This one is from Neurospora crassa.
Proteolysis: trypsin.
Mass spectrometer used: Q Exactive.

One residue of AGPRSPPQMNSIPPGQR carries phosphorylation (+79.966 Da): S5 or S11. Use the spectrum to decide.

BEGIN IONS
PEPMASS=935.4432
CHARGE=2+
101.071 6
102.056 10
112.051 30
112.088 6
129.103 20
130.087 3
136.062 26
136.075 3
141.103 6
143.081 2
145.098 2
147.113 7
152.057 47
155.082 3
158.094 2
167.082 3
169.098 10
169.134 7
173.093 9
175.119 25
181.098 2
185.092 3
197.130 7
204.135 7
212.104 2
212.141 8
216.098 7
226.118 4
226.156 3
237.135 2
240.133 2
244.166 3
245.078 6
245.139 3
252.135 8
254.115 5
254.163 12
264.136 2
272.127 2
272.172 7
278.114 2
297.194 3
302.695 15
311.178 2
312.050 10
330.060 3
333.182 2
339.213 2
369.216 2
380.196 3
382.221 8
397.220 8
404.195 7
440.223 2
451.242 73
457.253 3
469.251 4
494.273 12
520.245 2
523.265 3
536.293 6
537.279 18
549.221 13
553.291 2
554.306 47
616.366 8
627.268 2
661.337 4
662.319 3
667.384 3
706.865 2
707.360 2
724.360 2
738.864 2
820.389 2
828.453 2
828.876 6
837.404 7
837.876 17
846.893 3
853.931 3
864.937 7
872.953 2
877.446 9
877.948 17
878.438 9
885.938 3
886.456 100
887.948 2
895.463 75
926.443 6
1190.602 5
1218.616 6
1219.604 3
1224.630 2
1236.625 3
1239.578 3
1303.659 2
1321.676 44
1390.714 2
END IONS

b5 at 549.221, y12(2+) at 661.337 and y12 at 1321.676 can be explained by S5 but not by S11. The modification is located at S5, i.e. AGPRS(+79.97)PPQMNSIPPGQR.

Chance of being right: 0.99
Fragment matches: 101.071 [a2], 112.088 [imm. R-NH3], 158.094 [y1-NH3], 175.119 [y1], 226.118 [b3], 252.135 [internal-PPG], 380.196 [internal-PPGQ], 382.221 [b4], 440.223 [y4-NH3], 451.242 [b5-H3PO4], 457.253 [y4], 537.279 [y5-NH3], 549.221 [b5], 554.306 [y5], 661.337 [y12(2+)], 667.384 [y6], 706.865 [b14-H3PO4(2+)], 886.456 [precursor-H3PO4(2+)], 926.443 [precursor-H2O(2+)], 1218.616 [b12-H3PO4], 1224.630 [y11], 1303.659 [y12-H2O], 1321.676 [y12], 1390.714 [y13-H3PO4]